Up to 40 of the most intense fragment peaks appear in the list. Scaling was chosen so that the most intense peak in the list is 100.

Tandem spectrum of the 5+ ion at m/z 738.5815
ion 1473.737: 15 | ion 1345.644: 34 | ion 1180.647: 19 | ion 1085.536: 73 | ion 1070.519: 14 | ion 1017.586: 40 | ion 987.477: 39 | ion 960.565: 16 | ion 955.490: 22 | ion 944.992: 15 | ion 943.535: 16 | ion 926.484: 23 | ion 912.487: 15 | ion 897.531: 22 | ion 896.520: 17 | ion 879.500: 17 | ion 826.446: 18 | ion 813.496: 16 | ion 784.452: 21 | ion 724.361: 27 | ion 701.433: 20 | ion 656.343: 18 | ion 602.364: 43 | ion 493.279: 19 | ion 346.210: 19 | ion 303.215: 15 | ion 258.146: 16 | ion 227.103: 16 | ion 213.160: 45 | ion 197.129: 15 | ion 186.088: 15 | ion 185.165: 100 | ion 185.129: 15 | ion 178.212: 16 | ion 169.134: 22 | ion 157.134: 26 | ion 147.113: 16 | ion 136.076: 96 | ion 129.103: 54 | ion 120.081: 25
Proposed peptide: no peptide assigned

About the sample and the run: The sample originates from Borreliella burgdorferi. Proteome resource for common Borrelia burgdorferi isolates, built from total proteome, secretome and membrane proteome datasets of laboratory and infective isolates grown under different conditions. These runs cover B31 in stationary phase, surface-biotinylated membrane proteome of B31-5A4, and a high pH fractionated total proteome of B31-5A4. Sample details: run type: fraction series; strain: B31-5A4; extract: total proteome, high pH reversed-phase fractionation; fraction: fraction 10.